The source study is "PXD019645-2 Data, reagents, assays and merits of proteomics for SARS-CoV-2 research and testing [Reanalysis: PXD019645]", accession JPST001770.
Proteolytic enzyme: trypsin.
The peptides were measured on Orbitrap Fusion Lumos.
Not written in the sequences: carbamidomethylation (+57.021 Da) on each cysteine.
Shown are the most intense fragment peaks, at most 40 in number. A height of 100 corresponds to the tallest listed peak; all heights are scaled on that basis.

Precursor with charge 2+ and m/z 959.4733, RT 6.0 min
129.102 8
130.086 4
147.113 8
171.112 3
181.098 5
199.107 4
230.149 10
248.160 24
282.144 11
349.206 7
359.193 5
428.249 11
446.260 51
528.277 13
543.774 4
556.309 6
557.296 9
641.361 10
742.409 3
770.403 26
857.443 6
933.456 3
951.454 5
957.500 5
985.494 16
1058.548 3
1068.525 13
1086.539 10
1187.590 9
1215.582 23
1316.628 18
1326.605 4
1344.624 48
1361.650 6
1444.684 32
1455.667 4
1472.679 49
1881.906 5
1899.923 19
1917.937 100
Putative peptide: RELEIESQTEEQPTTK 0.99
Formula: C79H132N22O33
Calculated monoisotopic mass: 1916.9327 Da
Matched intensity: 91%
Backbone bonds with an ion: 11 of 15
Observed mass: 1916.932 Da
Assigned peaks: 129.102: y1-H2O, 130.086: y1-NH3, 147.113: y1, 171.112: PT-CO internal, 181.098: PT-H2O internal, 199.107: PT internal, 230.149: y2-H2O, 248.160: y2, 349.206: y3, 428.249: y4-H2O, 446.260: y4, 528.277: b4, 543.774: b9++, 556.309: y5-H2O, 557.296: y5-NH3, 641.361: b5, 742.409: a6, 770.403: b6, 933.456: y8, 957.500: a8, 985.494: b8, 1058.548: a9, 1068.525: b9-H2O, 1086.539: b9, 1187.590: a10, 1215.582: b10, 1316.628: a11, 1326.605: b11-H2O, 1344.624: b11, 1444.684: a12, 1455.667: b12-NH3, 1472.679: b12, 1917.937: precursor